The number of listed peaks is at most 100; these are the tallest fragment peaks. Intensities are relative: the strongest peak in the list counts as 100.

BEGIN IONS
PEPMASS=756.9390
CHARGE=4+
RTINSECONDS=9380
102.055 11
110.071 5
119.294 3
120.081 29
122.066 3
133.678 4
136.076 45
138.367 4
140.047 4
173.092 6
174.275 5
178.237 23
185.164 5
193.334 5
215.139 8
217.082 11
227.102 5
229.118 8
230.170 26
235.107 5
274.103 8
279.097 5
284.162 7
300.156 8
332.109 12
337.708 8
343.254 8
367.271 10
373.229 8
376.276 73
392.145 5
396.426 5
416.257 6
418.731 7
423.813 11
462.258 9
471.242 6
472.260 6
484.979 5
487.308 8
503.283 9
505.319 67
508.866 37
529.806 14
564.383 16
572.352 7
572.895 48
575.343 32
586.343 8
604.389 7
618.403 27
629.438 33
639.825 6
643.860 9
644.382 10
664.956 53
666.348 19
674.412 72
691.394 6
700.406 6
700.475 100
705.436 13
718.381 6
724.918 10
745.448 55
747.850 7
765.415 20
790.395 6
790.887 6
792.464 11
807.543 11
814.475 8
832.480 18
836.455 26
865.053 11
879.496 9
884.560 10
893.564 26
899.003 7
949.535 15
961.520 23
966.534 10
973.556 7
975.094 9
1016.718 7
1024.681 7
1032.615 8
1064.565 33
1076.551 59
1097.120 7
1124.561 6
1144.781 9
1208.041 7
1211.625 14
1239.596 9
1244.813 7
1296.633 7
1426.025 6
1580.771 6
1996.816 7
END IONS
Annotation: 700.475 (y9++); 376.276 (y1+); 674.412 (b4+); 1076.551 (b8+); 745.448 (b5+); 664.956 (y8++); 572.895 (y6++); 136.076 (Y immonium); 508.866 (y5++); 629.438 (y7++); 575.343 (b3+); 893.564 (y13++); 230.170 (cleaved tag); 961.520 (b7+); 832.480 (b6+); 564.383 (y6-NH3++); 332.109 (internal SED); 217.082 (internal SE); 423.813 (y3++); 807.543 (y11++); 865.053 (y12++); 102.055 (E immonium); 884.560 (y13-H2O++); 367.271 (y2++); 975.094 (y14++); 1144.781 (y6+); 462.258 (b2+); 215.139 (internal TL); 1032.615 (y15++); 274.103 (internal GDT); 814.475 (b6-H2O+); 1016.718 (y5+); 1296.633 (b10+); 1097.120 (y16++); 279.097 (internal DY)
Putative peptide: (tmt)-MTLVASEDYGDTLAAIQGLLK(tmt)K(tmt) (99%)
Modified residues: a TMT 6/10/11-plex tag on the N-terminus, a TMT 6/10/11-plex tag on K21 and a TMT 6/10/11-plex tag on K22
Monoisotopic mass: 3023.7185 Da
Mass error: +2.8 ppm
Matched intensity: 58%
Bonds covered: 18 of 21
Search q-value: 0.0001
From protein: Spectrin alpha, non-erythrocytic 1 (SPTAN1, A0ABI8AFI9)
Position in protein: 1895-1916
Species: Felis catus
Observed mass: 3023.727 Da
Order taken from the database: M1-T2, T12-L13, G18-L19
Further peaks fit a co-eluting peptide: (tmt)-LC(cam)YVALDFEQEM(ox)ATAASSSSLEK(tmt) (4+), giving 503.283 (b2+); 505.319 (y2+); 618.403 (y3+); 666.348 (b3+); 705.436 (y4+); 765.415 (b4+); 792.464 (y5+); 836.455 (b5+); 879.496 (y6+); 949.535 (b6+); 966.534 (y7+); 1064.565 (b7+)

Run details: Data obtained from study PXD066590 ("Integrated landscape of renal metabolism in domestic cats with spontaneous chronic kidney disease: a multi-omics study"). The material is from Felis catus. Sample details: material: kidney medulla. Enzyme used for proteolysis: trypsin. The data come from Orbitrap Fusion Lumos.